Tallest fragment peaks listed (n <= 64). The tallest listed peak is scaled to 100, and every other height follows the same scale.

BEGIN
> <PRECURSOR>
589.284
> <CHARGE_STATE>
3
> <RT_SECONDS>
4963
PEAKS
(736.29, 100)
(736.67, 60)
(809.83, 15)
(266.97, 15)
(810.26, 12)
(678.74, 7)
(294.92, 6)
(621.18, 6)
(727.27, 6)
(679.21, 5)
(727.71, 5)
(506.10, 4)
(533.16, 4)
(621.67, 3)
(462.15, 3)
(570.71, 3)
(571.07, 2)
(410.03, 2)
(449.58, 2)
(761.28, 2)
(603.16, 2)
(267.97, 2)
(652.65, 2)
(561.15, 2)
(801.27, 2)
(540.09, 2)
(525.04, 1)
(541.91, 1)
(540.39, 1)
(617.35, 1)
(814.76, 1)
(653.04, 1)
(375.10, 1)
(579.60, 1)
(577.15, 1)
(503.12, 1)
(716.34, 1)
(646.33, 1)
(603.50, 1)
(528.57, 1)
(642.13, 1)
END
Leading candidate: FFDDTELHDLASSIR [99%]
Modified residues: none; Formula: C78H116N20O27; Calculated mass: 1764.8319 Da; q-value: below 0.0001; Measured neutral mass: 1764.830 Da; Order not shown by the fragments: H8-L10, S12-R15
Assignments:
462.15  y4
533.16  y5
449.58  y8 2+
506.10  y9 2+
570.71  y10 2+
621.18  y11 2+
678.74  y12 2+
736.29  y13 2+
809.83  y14 2+
294.92  b2
410.03  b3
266.97  a2 or y5 2+

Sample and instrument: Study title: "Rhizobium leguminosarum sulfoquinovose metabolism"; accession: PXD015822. The sample was obtained from Rhizobium cf. leguminosarum. Conditions of this sample: material: whole cell lysate; treatment: sulfoquinovose. Proteolysis was carried out with trypsin. MS instrument: LTQ Orbitrap Elite | fragmentation: CID. Fragment tolerance: 0.5 m/z.